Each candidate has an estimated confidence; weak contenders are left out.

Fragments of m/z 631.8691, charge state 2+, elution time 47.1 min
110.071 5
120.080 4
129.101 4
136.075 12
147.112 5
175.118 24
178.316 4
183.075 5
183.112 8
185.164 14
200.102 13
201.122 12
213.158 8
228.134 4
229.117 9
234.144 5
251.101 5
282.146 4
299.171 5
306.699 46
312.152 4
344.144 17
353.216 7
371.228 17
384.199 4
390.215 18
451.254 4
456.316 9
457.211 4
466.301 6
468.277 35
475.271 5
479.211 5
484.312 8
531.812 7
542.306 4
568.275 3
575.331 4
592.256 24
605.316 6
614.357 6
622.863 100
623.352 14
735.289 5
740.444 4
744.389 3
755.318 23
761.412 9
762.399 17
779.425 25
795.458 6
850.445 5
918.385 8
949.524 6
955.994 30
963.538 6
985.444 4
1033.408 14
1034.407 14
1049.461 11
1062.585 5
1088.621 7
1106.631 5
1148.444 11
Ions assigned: 175.118 = y1 +R; 468.277 = y3 +HR; 779.425 = y6 +PVD; 390.215 = y6 2+; 949.524 = y8 +GI; 475.271 = y8 2+; 531.812 = y9 2+ +I; 575.331 = y10 2+ +S; 201.122 = b2 +LS; 371.228 = b4 +IG; 484.312 = b5 +I; 795.458 = b8 +PVD; 1088.621 = b10 +HR; 451.254 = y3-NH3; 761.412 = y6-H2O; 762.399 = y6-NH3; 183.112 = b2-H2O; 353.216 = b4-H2O; 466.301 = b5-H2O; 456.316 = a5; 622.863 = prec-H2O 2+; 623.352 = prec-NH3 2+; 312.152 = int. PVD; 605.316 = int. PVDHR; 110.071 = immonium H
Peptide: LSIGIPVDHRR (0.99)
Mods: none
Intensity explained: 50%
Bonds covered: 7 of 10
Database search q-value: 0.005
Specificity: one end was not made by the enzyme
Residues the ladder does not order: P6-D8, H9-R10

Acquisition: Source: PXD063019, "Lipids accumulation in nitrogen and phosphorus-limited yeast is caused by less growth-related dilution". Species in the dataset: Yarrowia lipolytica and Rhodotorula toruloides. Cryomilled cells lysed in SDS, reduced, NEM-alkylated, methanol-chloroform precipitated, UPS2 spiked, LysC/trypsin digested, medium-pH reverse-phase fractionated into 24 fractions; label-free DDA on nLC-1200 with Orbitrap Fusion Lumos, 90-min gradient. Sample details: strain: IFO0880; material: cells; method: label-free data-dependent acquisition, Orbitrap Fusion Lumos. Proteolysis: trypsin. Fragmentation = HCD.